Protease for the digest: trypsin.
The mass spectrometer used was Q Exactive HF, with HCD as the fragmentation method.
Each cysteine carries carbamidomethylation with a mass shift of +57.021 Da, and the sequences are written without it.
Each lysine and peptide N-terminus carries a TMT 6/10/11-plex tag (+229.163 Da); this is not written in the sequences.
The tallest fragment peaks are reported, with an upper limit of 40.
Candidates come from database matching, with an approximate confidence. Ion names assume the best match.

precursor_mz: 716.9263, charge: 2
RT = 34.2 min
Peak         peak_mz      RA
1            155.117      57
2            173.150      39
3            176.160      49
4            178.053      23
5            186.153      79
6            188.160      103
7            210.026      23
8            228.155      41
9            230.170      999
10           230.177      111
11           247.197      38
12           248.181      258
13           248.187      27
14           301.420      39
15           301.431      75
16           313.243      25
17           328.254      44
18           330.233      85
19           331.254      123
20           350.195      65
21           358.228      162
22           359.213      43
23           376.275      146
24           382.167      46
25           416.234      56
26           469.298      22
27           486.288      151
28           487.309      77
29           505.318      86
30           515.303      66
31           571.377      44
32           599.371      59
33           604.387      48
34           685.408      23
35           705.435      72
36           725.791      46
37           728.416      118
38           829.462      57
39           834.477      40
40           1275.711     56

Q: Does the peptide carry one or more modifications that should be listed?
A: None to report.

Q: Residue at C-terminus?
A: Lysine (K)

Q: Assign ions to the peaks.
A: y1 +K (376.275), y2 +E (505.318), y3 +V (604.387), y4 +T (705.435), y5 +E (834.477), b1 +Q (358.228), b2 +Q (486.288), b3 +L (599.371), b4 +E (728.416), b5 +T (829.462), y2-H2O (487.309), a1 (330.233), a3 (571.377), intact tag (230.170)

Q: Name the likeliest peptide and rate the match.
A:
1) QQLETVEK, 99%

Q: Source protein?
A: Nuclear mitotic apparatus protein 1 (Numa1, E9Q7G0), residues 598 to 605.

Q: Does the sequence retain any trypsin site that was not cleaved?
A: Missed cleavages: none.